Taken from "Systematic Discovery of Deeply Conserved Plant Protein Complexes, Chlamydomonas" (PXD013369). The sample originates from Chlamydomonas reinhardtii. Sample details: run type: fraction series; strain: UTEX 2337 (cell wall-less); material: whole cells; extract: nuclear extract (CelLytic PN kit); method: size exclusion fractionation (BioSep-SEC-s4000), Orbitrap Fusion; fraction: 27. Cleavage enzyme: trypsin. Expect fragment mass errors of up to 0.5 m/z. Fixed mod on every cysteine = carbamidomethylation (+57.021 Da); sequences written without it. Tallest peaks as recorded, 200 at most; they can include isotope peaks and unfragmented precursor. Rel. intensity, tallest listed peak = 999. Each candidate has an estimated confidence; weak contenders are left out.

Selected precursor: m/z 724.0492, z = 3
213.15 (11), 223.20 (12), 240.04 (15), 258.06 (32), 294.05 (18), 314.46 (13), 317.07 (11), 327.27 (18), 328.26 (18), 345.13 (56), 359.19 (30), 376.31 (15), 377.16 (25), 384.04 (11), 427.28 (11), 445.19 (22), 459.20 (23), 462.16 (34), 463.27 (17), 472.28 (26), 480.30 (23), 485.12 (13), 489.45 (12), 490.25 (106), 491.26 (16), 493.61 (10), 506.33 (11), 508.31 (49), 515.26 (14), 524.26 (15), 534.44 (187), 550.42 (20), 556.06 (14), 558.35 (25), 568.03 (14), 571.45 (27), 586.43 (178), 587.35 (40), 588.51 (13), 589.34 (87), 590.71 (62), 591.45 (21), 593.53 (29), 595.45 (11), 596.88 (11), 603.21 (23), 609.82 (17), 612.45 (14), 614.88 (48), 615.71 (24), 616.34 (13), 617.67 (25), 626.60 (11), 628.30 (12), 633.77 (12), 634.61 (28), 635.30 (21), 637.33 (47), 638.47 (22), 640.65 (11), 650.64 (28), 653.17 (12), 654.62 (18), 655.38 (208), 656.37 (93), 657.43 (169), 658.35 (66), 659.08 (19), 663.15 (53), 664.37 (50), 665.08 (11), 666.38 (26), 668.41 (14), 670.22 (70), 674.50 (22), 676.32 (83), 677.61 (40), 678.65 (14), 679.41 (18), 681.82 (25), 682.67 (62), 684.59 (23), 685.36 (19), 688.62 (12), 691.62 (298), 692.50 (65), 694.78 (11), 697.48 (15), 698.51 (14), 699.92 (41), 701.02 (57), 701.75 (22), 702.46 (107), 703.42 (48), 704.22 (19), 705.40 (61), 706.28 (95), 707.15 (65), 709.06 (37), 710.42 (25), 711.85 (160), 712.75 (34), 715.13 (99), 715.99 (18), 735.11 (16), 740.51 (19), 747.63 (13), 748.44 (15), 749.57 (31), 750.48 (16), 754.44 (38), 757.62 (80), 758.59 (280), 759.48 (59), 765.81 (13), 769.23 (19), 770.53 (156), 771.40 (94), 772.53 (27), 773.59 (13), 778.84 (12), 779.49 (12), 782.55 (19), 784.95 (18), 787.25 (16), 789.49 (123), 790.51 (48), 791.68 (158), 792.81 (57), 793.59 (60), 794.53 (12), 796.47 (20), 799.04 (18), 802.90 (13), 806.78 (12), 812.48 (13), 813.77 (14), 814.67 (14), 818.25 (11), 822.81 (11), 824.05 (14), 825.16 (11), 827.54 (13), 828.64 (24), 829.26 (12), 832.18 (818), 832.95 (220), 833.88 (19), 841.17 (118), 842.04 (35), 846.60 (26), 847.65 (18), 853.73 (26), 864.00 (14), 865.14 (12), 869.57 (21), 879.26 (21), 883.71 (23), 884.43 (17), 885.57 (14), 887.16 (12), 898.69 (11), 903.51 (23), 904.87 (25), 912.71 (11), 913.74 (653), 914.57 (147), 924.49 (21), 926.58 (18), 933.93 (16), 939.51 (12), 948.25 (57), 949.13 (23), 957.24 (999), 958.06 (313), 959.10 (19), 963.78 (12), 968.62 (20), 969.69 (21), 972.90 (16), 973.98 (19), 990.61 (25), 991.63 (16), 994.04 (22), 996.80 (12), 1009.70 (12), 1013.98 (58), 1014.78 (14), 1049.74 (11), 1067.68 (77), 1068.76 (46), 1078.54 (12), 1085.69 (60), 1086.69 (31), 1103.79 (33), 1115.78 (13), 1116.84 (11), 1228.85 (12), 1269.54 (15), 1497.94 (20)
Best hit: SGLSYFSTVIFDVVPVFHR (99%)
Elemental formula: C104H152N24O27
Theoretical neutral mass: 2169.1259 Da
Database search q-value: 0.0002
Precursor neutral mass: 2169.126 Da
Assigned peaks:
957.24 → y16(2+)
832.18 → y14(2+)
913.74 → y15(2+)
758.59 → y13(2+) or b14(2+)
655.38 → y5 or b6
490.25 → b5-18
715.13 → y12(2+)
706.28 → y12-18(2+) or y12-17(2+)
676.32 → y17(3+)
345.13 → b4
508.31 → b5
614.88 → y10(2+)
754.44 → y6
258.06 → b3
459.20 → y3
491.26 → b5-18 iso1